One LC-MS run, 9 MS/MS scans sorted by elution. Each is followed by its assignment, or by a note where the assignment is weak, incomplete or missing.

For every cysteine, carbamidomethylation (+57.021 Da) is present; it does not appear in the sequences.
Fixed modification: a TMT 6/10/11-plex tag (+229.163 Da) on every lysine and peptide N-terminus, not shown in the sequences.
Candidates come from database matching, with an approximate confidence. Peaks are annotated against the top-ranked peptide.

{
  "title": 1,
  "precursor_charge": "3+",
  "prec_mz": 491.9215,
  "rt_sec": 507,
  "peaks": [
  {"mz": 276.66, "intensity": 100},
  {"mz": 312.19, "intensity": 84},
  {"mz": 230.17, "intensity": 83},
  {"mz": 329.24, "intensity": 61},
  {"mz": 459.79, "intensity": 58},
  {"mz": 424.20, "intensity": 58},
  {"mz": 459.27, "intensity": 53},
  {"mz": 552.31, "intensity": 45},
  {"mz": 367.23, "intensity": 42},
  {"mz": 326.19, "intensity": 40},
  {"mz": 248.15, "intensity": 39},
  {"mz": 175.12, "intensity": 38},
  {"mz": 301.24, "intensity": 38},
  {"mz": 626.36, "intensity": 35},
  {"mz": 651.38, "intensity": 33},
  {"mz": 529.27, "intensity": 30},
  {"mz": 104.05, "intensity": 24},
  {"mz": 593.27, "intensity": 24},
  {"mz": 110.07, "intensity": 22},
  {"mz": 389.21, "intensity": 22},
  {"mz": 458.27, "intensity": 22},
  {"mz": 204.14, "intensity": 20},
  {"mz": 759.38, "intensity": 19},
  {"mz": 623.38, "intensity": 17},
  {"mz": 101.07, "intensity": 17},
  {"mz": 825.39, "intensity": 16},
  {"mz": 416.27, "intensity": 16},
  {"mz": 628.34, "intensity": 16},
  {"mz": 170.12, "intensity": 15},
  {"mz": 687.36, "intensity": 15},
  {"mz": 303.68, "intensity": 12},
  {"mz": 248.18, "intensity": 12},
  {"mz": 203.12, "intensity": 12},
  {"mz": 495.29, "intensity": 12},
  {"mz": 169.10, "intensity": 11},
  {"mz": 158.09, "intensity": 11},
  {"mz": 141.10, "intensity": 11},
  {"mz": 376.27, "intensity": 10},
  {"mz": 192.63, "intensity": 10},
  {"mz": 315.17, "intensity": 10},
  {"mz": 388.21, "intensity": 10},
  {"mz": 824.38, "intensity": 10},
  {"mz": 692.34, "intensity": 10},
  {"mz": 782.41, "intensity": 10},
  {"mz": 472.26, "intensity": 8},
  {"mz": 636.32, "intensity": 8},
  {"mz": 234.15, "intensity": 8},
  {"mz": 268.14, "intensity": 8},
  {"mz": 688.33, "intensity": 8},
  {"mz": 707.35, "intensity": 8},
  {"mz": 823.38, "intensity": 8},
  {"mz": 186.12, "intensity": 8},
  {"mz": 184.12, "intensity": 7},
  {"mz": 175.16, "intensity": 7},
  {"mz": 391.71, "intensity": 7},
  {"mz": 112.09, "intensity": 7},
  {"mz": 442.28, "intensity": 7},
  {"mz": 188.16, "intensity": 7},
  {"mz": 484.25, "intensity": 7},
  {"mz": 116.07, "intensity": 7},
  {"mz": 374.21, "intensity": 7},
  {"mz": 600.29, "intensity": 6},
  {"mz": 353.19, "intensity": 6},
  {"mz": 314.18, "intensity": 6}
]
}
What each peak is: y1 +R (175.12), y4 +PAV (442.28), y6 +PS (626.36), b5 2+ (424.20), b9 2+ (600.29), y1-NH3 (158.09), Imm-R-NH3 (112.09), tag ion (230.17)
Putative peptide: RDCADPSPAVR via the M+1 peak
Confidence in the match: long shot

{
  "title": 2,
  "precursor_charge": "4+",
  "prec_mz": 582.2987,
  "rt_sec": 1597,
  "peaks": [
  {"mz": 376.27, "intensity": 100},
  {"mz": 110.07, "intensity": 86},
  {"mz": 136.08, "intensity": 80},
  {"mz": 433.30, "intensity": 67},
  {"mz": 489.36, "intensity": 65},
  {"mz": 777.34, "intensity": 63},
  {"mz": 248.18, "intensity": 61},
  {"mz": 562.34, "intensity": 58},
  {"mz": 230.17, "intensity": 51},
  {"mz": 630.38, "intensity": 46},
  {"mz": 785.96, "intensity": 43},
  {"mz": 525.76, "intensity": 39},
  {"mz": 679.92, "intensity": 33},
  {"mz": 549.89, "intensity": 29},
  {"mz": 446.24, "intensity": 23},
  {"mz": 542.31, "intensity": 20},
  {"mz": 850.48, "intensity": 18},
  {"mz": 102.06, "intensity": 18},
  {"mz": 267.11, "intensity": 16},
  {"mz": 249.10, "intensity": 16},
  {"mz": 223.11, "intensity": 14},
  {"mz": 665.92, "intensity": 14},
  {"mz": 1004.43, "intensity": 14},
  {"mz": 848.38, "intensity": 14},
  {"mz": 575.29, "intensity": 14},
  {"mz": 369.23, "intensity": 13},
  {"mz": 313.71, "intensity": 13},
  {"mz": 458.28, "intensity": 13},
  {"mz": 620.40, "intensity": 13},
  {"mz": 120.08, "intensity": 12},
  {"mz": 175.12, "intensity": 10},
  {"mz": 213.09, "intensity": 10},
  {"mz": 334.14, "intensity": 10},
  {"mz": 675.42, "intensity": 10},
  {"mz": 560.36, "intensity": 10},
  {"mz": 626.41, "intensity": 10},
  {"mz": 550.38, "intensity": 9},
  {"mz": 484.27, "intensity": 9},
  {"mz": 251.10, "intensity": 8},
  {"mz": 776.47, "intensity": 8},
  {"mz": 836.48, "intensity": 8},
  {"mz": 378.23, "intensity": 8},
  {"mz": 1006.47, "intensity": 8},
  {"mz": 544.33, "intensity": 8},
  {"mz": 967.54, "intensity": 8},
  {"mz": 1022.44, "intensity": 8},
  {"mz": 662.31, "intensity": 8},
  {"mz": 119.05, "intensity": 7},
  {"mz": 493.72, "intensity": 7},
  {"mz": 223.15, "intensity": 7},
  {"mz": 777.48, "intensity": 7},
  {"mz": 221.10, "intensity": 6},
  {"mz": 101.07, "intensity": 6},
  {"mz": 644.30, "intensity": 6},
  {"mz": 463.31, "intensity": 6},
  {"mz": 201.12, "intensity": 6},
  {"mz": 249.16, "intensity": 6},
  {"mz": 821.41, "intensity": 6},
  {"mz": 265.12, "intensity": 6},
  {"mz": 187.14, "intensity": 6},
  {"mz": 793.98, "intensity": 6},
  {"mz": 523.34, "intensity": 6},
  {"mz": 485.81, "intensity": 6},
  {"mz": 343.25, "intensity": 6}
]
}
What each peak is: y1 +K (376.27), y2 +G (433.30), y3 +E (562.34), y4 +I (675.42), y5 +T (776.47), b2 +TD (446.24), b3 +E (575.29), b5 +SD (777.34), b6 +A (848.38), b8 +SS (1022.44), b4-H2O (644.30), b8-H2O (1004.43), Imm-E (102.06), Imm-Y (136.08), tag ion (230.17)
Putative peptide: TDESDASSYISYTIEGK via the M+2 peak
Confidence in the match: very likely

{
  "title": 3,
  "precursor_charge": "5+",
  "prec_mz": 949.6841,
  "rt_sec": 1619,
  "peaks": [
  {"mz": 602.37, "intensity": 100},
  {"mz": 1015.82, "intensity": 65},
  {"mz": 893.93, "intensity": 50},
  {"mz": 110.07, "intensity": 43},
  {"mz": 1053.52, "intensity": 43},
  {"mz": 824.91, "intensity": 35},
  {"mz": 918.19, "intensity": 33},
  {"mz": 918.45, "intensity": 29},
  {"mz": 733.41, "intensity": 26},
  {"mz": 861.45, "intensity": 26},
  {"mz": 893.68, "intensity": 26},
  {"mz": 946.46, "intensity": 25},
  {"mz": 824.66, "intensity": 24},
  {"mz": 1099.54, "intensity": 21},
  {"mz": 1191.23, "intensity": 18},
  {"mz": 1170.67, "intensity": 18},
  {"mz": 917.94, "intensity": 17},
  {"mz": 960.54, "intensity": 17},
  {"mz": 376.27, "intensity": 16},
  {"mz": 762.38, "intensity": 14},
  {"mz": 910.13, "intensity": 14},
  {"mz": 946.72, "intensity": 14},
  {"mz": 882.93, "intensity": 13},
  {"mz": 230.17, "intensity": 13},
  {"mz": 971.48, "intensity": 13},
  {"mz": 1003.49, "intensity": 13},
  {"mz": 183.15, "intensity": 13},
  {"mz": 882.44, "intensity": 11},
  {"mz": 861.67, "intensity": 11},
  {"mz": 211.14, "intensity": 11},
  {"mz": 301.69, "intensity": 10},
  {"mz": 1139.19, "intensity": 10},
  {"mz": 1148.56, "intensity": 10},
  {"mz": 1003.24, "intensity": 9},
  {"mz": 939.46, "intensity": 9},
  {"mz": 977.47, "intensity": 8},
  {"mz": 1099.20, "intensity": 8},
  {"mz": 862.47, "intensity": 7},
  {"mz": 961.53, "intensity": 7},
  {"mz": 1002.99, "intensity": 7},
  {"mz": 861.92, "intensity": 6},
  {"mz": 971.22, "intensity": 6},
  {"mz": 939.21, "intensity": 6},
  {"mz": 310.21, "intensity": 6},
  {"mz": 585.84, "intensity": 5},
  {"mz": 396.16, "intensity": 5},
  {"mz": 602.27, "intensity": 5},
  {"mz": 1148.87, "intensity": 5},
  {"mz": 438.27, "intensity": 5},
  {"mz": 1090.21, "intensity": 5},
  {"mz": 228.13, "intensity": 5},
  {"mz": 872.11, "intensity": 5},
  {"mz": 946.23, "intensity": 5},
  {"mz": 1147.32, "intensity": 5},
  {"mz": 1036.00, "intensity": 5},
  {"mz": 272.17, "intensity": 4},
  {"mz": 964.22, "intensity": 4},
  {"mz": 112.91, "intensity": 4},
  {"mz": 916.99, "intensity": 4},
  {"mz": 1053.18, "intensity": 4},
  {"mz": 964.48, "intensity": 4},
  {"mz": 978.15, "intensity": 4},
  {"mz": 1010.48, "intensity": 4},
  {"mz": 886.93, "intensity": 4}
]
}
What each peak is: y1 +K (376.27), y3 +PE (602.37), y3 2+ (301.69), y4 +M (733.41), y6 +VQ (960.54), y8 +PI (1170.67), y8 2+ (585.84), b6 (762.38), b12 2+ (824.91), b13 2+ +D (882.44), b19 3+ (910.13), b21 3+ +SD (977.47), b22 3+ +D (1015.82), b23 3+ +I (1053.52), b24 3+ +H (1099.20), b26 3+ +FE (1191.23), int. PI-CO (183.15), int. PI (211.14), int. VQ (228.13), int. PIV (310.21), int. PIVQ (438.27), Imm-H (110.07), tag ion (230.17), b24 3+ iso1 (1099.54)
Putative peptide: ASTSADLGEKDDDVYKTEDSDDIHFEPIVQMPEK via the M+3 peak
Confidence in the match: very likely

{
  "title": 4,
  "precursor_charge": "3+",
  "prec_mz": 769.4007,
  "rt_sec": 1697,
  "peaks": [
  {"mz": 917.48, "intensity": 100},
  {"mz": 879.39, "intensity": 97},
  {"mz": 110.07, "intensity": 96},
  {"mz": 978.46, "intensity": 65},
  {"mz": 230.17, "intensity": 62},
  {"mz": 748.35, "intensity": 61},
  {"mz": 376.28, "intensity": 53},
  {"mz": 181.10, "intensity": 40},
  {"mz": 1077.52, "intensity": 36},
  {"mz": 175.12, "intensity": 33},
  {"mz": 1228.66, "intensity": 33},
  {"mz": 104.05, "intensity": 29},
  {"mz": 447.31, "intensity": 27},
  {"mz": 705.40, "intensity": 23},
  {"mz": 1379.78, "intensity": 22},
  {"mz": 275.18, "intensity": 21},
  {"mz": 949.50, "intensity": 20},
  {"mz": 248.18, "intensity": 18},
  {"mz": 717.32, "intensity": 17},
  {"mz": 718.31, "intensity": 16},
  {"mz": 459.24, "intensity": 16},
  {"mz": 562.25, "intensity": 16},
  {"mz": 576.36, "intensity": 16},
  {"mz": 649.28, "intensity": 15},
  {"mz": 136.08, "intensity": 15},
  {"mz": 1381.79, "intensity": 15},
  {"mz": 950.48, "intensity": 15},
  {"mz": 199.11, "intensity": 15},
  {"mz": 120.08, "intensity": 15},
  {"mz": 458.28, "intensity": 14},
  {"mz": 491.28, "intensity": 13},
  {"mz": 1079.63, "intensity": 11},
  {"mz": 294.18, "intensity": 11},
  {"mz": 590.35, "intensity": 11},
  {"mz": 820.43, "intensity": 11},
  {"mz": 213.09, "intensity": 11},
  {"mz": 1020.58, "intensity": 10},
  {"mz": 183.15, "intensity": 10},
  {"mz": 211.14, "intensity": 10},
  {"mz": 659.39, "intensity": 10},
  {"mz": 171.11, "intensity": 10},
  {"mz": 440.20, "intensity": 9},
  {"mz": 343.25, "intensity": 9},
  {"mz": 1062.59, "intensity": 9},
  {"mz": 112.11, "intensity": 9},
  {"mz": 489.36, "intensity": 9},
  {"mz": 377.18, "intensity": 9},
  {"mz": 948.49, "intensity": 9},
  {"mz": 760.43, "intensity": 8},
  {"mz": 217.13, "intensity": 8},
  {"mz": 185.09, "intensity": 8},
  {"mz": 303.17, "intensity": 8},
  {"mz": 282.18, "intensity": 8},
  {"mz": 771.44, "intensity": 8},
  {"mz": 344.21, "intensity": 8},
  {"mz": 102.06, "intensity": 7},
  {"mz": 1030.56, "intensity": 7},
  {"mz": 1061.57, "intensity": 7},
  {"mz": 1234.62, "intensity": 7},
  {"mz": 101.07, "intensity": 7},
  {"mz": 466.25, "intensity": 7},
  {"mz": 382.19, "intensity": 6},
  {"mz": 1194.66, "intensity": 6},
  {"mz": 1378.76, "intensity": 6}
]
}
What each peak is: y1 +K (376.28), y2 +A (447.31), y3 +E (576.36), y4 +E (705.40), y5 +D (820.43), y6 +P (917.48), y6 2+ (459.24), y7 +L (1030.56), y9 +PT (1228.66), b3 +CGD (562.25), b4 +S (649.28), b5 +V (748.35), b6 +M (879.39), b7 +V (978.46), b8 +V (1077.52), y16-H2O 2+ (949.50), int. PT-CO (171.11), int. PT-H2O (181.10), int. LP-CO (183.15), int. PD-CO (185.09), int. PT (199.11), int. LP (211.14), int. PD (213.09), Imm-E (102.06), Imm-M (104.05), tag ion (230.17)
Putative peptide: CGDSVMVVPTLPDEEAK via the M+1 peak
Confidence in the match: near certain

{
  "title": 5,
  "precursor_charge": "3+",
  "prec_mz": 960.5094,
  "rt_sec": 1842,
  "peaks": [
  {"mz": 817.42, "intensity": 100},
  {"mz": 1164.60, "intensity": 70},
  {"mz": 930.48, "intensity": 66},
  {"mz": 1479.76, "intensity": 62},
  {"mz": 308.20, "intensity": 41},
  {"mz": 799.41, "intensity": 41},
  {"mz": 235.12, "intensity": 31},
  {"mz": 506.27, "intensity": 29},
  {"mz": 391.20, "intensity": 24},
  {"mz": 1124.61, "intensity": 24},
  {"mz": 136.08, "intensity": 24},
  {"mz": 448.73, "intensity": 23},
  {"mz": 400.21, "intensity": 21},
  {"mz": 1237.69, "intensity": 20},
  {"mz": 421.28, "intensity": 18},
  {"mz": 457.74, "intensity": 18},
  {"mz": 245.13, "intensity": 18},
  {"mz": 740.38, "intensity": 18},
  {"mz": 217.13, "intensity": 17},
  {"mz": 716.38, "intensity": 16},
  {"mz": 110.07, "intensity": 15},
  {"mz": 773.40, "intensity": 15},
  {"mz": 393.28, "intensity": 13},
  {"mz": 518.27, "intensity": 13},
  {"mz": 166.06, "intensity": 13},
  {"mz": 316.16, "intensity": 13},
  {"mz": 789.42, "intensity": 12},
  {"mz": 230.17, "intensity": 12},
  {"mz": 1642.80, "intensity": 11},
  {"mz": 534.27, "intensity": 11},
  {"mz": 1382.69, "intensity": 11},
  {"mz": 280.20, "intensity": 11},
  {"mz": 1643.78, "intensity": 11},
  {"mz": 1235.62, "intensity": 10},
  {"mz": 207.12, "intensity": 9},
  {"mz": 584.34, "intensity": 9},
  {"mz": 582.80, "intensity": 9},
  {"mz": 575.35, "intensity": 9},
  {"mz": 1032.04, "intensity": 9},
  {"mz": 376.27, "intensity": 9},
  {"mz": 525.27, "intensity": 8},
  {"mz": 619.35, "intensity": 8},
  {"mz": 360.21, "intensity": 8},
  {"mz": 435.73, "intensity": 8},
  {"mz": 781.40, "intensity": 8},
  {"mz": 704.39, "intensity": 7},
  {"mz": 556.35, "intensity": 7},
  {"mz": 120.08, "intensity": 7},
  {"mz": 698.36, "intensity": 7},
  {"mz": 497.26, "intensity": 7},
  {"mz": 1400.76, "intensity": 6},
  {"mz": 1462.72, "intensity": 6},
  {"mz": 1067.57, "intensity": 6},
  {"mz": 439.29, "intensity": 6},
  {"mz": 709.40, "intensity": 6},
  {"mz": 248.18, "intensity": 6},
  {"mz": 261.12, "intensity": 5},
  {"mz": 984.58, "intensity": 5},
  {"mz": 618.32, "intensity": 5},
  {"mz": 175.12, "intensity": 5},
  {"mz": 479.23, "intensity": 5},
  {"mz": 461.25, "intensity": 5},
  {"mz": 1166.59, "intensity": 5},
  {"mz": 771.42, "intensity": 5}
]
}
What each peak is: none
Putative peptide: no reliable match

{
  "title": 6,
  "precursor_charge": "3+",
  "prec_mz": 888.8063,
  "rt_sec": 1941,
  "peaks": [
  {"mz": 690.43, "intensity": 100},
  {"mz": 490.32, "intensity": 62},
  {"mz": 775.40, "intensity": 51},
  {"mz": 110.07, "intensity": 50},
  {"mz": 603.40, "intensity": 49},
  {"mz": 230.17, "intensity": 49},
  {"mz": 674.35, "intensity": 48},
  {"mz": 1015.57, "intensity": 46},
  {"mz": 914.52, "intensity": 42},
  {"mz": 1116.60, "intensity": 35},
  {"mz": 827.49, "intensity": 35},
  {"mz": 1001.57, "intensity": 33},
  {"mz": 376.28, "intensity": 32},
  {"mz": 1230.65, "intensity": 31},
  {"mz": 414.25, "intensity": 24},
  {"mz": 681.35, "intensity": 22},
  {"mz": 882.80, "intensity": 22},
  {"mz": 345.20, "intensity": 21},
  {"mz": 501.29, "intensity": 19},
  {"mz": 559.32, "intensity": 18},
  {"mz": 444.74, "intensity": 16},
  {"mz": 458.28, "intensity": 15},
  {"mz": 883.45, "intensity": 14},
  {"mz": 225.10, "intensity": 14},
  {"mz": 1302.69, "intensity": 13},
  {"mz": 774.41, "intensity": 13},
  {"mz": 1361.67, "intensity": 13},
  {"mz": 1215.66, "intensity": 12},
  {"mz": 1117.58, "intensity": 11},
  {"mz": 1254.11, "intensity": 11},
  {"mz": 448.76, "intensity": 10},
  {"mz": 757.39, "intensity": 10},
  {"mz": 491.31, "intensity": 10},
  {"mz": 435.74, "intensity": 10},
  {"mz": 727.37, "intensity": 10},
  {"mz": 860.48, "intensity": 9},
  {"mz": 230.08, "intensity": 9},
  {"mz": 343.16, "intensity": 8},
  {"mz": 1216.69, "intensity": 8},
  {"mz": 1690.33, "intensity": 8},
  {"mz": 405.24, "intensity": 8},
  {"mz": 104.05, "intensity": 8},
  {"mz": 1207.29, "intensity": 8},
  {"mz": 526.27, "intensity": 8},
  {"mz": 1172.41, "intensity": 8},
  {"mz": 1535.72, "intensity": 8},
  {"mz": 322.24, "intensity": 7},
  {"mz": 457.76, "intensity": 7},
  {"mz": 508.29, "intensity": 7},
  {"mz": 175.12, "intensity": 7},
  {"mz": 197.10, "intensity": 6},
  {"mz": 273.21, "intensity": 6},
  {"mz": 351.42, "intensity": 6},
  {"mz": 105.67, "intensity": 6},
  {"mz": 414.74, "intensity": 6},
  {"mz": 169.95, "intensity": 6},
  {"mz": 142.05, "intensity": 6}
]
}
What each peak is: y1 +K (376.28), y2 +N (490.32), y3 +I (603.40), y4 +S (690.43), y5 +H (827.49), y5 2+ (414.25), y6 +S (914.52), y6 2+ (457.76), y7 +T (1015.57), y7 2+ (508.29), y12 2+ (774.41), b1 +D (345.20), b2 +L (458.28), b3 +T (559.32), b4 +D (674.35), b5 +T (775.40), b7 +LI (1001.57), b8 +D (1116.60), b9 +N (1230.65), b10 +M (1361.67), b12 +SS (1535.72), y5-H2O 2+ (405.24), y6-H2O 2+ (448.76), b5-H2O (757.39), precursor-NH3 3+ (882.80), int. SH-CO (197.10), int. SH (225.10), int. DN (230.08), int. IDN (343.16), Imm-M (104.05), Imm-H (110.07), tag ion (230.17)
Putative peptide: DLTDTLIDNMSSLTSHSINK via the M+1 peak
Confidence in the match: near certain

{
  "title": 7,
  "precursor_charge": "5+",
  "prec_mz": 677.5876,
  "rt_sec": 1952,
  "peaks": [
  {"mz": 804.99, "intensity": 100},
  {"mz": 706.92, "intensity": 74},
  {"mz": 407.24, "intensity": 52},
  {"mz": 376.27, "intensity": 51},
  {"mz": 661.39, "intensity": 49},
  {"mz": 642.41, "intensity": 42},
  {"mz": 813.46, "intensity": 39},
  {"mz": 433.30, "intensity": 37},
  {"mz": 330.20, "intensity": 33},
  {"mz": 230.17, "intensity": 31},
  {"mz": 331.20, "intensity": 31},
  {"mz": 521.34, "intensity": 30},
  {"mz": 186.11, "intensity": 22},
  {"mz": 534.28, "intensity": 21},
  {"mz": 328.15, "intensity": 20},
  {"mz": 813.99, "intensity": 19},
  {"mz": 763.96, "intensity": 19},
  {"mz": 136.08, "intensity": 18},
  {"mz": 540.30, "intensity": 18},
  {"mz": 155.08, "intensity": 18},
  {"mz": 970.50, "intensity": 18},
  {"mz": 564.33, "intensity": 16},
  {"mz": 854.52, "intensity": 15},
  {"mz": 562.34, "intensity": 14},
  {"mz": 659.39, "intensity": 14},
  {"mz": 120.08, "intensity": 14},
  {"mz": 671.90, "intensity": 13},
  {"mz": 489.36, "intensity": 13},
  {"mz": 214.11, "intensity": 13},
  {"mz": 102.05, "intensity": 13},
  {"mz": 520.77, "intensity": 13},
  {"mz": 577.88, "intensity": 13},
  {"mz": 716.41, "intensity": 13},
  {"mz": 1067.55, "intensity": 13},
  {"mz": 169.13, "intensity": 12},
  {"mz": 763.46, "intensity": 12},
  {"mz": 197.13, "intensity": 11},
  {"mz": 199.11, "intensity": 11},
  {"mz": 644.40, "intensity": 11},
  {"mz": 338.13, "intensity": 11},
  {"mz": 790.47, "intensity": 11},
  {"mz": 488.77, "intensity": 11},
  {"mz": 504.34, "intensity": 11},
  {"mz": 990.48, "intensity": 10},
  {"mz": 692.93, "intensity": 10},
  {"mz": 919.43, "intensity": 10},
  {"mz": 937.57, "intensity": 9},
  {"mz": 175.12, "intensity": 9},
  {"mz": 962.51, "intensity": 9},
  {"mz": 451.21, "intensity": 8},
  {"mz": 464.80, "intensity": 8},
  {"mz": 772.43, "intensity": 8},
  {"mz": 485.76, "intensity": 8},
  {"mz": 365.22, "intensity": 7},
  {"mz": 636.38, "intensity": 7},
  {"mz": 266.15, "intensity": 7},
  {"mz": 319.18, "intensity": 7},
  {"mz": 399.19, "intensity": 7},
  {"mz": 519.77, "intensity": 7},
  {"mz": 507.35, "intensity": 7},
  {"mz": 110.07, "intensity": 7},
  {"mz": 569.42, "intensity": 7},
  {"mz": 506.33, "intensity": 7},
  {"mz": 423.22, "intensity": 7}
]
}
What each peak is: y1 +K (376.27), y2 +G (433.30), y3 +E (562.34), y4 +P (659.39), y4 2+ (330.20), y5 +G (716.41), y6 +P (813.46), y6 2+ (407.24), y7 2+ +Y (488.77), b4 2+ (464.80), b5 2+ +I (521.34), b6 2+ +L (577.88), b7 2+ +E (642.41), b8 2+ +E (706.92), b9 2+ +L (763.46), b10 2+ +T (813.99), b10-H2O 2+ (804.99), b11-H2O 2+ (854.52), int. GP (155.08), int. VP-CO (169.13), int. VP (197.13), int. PT (199.11), Imm-E (102.05), Imm-Y (136.08), tag ion (230.17), b9 2+ iso1 (763.96)
Putative peptide: KVQNILEELTVPTTEGPVYPGPEGK via the M+1 peak
Confidence in the match: near certain

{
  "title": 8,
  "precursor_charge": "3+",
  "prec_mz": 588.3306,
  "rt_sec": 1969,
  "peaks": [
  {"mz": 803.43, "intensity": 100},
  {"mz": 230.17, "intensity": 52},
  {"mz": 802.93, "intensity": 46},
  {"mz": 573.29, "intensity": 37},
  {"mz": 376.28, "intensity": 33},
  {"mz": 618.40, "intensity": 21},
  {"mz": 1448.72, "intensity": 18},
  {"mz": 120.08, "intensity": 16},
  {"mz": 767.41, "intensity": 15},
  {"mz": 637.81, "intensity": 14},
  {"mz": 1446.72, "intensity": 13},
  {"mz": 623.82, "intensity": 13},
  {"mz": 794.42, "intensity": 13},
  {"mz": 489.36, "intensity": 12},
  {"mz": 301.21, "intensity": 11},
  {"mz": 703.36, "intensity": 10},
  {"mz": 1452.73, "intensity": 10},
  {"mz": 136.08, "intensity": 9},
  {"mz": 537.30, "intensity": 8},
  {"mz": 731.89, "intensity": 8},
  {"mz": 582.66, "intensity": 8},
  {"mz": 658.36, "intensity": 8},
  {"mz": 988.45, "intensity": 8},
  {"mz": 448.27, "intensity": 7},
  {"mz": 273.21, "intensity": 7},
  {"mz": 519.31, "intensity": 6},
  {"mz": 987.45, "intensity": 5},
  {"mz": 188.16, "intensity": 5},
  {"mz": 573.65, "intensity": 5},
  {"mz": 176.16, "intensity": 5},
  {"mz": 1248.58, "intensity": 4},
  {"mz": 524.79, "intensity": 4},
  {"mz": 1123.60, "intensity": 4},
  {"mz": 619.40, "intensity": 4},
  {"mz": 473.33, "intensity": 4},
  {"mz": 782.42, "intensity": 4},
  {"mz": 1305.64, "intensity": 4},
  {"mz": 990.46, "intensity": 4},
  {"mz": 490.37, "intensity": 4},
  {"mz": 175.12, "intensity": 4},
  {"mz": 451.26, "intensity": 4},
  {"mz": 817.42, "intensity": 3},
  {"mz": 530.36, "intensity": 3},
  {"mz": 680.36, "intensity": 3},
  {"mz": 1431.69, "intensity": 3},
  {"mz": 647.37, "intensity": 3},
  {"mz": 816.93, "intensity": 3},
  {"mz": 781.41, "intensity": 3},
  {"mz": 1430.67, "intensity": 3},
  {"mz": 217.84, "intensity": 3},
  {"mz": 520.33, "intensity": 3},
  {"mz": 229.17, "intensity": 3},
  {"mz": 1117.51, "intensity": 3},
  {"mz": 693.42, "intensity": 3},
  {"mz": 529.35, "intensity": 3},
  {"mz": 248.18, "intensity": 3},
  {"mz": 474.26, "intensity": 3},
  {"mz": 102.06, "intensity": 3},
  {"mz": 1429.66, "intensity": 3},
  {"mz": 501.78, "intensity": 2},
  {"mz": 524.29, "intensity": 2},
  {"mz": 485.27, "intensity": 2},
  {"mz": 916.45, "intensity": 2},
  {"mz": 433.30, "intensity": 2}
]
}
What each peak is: y1 +K (376.28), y2 +I (489.36), y3 +E (618.40), y6 2+ +LTD[Cation:Na] (485.27), y9 2+ +AQF (658.36), y10 2+ +F (731.89), b1 +A (301.21), b2 +F (448.27), b3 +A (519.31), b4 +Q (647.37), a1 (273.21), precursor-NH3 3+ (582.66), Imm-E (102.06), Imm-F (120.08), tag ion (230.17)
Putative peptide: AFAQFLTDEIK with a sodium ion in place of a proton (+21.982 Da) (unlocalised)
Confidence in the match: very likely

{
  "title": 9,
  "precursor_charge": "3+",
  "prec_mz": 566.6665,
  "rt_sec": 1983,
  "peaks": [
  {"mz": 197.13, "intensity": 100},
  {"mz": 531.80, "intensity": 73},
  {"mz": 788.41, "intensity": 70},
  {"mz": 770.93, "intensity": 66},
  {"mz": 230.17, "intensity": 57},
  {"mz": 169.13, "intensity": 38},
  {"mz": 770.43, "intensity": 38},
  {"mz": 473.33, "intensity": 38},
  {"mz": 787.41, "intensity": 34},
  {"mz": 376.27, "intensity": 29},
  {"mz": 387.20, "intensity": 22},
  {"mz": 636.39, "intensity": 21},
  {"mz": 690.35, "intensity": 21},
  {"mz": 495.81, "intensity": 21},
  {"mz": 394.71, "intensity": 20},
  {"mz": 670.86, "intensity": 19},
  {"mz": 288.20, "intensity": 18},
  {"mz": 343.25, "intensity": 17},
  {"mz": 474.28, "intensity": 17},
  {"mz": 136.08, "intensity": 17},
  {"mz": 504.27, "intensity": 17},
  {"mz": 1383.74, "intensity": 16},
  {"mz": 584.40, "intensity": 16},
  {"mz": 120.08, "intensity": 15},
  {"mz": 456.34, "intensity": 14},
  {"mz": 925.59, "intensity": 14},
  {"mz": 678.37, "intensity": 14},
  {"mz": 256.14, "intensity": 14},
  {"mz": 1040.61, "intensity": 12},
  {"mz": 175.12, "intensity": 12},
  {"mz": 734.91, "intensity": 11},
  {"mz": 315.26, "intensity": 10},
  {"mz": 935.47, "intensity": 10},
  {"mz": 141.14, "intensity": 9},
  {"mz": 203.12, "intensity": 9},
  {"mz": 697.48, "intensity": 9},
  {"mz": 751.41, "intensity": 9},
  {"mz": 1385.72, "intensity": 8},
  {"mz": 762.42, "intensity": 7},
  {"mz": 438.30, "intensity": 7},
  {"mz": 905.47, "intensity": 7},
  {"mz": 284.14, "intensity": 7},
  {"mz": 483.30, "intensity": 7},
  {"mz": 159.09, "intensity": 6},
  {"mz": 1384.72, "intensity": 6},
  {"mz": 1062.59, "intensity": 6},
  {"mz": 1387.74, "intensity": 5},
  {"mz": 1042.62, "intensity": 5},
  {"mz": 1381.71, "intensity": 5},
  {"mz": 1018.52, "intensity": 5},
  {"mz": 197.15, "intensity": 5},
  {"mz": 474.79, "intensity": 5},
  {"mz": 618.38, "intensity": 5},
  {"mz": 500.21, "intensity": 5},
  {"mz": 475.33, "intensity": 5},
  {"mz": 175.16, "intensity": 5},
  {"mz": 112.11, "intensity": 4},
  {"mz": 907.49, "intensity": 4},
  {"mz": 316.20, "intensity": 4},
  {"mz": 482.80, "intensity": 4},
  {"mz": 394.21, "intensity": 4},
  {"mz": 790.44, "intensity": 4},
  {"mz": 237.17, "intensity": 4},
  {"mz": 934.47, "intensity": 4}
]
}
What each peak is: y1 +K (376.27), y2 +P (473.33), y2 2+ (237.17), y3 +Y (636.39), y4 2+ +D[Cation:Na] (387.20), y9 2+ (678.37), b1 +I (343.25), b2 +I (456.34), b3 +Q (584.40), b4 +L (697.48), b6 +LD (925.59), b7 +D[Cation:Na] (1062.59), y3-H2O (618.38), a1 (315.26), Imm-Y (136.08), tag ion (230.17)
Putative peptide: IIQLLDDYPK with a sodium ion in place of a proton (+21.982 Da) (unlocalised)
Confidence in the match: very likely

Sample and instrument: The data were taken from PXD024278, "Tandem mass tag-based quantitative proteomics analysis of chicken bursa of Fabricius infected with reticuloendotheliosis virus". The biological source of the sample is Gallus gallus. Sample details: strain: specific-pathogen-free chicken; material: bursa of Fabricius; fraction: 5. Protein digestion was performed with trypsin. For these measurements the instrument was Q Exactive Plus and fragmentation was done by HCD.